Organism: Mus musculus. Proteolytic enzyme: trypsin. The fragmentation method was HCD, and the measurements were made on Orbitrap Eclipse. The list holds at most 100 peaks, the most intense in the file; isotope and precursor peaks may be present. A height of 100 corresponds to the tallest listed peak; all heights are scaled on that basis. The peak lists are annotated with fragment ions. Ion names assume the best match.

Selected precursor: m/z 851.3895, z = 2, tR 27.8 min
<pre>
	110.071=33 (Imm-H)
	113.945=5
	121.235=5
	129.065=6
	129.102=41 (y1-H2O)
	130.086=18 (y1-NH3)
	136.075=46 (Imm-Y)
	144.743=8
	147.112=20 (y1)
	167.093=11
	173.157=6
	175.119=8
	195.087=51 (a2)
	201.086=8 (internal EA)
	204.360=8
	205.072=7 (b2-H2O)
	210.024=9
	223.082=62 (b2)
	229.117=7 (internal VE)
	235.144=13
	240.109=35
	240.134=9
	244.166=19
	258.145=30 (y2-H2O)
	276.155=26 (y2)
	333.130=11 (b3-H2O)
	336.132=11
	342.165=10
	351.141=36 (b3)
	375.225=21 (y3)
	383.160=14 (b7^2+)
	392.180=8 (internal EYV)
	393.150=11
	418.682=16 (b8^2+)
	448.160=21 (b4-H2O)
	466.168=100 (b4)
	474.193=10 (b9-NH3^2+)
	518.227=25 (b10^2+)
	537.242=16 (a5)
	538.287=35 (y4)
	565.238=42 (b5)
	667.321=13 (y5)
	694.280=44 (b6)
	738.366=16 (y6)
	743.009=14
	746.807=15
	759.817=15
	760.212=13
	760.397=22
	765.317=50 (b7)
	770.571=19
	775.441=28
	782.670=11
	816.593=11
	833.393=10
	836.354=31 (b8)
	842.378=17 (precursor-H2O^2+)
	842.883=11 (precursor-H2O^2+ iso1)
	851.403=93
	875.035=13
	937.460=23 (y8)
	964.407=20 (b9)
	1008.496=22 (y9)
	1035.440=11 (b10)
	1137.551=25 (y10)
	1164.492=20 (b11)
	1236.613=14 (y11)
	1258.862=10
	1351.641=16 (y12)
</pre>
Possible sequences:
#1 (+27.99)-GHQDVEAAQAEYVEK 0.85
#2 something unlisted 0.15
PTMs: formylation on the N-terminus
Chemical formula: C72H108N20O28
Calculated monoisotopic mass: 1700.7642 Da
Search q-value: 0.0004
Protein match: Propionyl-CoA carboxylase beta chain, mitochondrial (Pccb, Q99MN9)
Residues: 477-491
Organism: Mus musculus
Order taken from the database: G1-H2